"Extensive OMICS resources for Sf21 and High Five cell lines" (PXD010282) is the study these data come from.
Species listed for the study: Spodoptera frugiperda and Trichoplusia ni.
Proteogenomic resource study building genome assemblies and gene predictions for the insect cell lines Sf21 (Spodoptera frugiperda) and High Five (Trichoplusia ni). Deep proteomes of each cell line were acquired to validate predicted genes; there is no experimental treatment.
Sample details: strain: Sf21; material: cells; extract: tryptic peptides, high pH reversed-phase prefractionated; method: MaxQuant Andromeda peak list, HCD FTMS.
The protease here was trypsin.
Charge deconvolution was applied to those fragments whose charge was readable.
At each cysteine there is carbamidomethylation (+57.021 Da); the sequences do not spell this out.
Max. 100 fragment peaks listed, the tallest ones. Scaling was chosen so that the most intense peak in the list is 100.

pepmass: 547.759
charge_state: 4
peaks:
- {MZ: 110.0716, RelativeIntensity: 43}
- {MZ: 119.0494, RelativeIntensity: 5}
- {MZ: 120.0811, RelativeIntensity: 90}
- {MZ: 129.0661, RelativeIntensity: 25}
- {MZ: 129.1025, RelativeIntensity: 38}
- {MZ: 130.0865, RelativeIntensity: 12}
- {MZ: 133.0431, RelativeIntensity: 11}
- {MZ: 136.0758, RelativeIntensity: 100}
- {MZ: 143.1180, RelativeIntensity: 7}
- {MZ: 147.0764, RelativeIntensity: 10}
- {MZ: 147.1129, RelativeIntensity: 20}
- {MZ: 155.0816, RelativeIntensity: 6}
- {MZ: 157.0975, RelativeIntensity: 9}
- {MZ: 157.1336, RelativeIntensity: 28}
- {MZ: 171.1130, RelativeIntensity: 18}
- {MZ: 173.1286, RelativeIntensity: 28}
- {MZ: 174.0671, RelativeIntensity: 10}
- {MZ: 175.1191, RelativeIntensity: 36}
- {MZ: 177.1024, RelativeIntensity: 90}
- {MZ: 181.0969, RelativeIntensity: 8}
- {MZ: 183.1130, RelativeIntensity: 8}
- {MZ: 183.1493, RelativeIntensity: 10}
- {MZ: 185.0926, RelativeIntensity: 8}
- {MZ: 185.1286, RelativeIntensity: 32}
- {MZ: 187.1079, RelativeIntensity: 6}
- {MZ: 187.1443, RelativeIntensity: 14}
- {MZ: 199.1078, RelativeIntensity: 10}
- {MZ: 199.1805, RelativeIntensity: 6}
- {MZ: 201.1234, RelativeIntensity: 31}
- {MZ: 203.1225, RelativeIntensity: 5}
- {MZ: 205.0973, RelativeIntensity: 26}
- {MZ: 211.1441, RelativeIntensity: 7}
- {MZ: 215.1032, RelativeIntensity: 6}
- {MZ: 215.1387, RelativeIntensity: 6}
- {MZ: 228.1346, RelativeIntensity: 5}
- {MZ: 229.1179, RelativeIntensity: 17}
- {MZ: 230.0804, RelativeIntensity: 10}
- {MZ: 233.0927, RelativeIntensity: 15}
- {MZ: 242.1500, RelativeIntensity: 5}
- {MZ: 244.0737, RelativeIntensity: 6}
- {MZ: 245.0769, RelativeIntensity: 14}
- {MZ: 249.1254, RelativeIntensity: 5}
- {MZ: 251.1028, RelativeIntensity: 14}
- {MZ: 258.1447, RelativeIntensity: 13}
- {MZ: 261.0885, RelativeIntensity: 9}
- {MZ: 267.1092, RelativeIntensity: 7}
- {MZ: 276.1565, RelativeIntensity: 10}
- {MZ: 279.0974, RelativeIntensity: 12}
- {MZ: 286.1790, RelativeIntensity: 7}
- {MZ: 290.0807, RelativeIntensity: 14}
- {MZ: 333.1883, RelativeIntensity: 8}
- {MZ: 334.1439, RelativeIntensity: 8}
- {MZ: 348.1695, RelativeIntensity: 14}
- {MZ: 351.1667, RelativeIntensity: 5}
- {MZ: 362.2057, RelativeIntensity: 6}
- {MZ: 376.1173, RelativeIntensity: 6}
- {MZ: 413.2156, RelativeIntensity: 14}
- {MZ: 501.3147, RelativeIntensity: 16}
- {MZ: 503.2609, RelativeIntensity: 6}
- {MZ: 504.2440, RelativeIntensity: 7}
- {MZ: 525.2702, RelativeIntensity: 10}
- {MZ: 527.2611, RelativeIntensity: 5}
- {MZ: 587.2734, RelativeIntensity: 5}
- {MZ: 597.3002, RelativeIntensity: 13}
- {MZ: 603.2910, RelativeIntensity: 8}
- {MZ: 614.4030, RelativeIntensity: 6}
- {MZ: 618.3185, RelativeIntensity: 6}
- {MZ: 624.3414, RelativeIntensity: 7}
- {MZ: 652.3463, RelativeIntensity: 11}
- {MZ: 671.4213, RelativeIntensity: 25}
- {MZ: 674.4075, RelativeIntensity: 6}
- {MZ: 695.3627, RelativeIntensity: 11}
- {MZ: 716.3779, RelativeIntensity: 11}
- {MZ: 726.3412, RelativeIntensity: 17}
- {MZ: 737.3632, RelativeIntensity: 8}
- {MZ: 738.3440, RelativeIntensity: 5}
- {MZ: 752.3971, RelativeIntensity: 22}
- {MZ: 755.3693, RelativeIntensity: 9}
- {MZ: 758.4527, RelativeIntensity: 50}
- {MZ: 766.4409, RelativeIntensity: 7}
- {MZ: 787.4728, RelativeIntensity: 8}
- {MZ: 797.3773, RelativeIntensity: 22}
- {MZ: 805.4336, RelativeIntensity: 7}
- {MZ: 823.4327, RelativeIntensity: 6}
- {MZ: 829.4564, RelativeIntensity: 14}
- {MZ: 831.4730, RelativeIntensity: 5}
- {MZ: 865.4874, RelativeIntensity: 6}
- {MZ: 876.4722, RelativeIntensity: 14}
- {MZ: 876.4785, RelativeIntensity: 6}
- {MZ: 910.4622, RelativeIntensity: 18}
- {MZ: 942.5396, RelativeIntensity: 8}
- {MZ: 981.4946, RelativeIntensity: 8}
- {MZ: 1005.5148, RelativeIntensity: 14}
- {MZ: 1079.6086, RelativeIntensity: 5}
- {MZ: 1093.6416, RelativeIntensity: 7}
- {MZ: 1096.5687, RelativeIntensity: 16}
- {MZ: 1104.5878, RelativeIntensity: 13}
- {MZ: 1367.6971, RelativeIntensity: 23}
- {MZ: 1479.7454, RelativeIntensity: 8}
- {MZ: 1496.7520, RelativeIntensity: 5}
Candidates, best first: {"GFECPTEGSSGHLLLW[+3.9949]HEK": 0.90}
PTMs: oxidation to kynurenine on W16; Matched intensity: 31%; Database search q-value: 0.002; Order not fixed by the main ion series: G1-F2, C4-T6, G8-G11
Assigned peaks: 177.1024 a(2) | 120.0811 imm(F) | 110.0716 imm(H) | 129.1025 y(1)-18 | 205.0973 b(2) | 1367.6971 y(12) | 147.1129 y(1) | 413.2156 y(3) | 829.4564 y(6) | 258.1447 y(2)-18 | 130.0865 y(1)-17 | 133.0431 imm(C(cam)) | 716.3779 y(5) | 276.1565 y(2) | 942.5396 y(7) | 1479.7454 y(13)-17 | 603.2910 y(4) | 334.1439 b(3) | 1496.7520 y(13) | 1079.6086 y(8)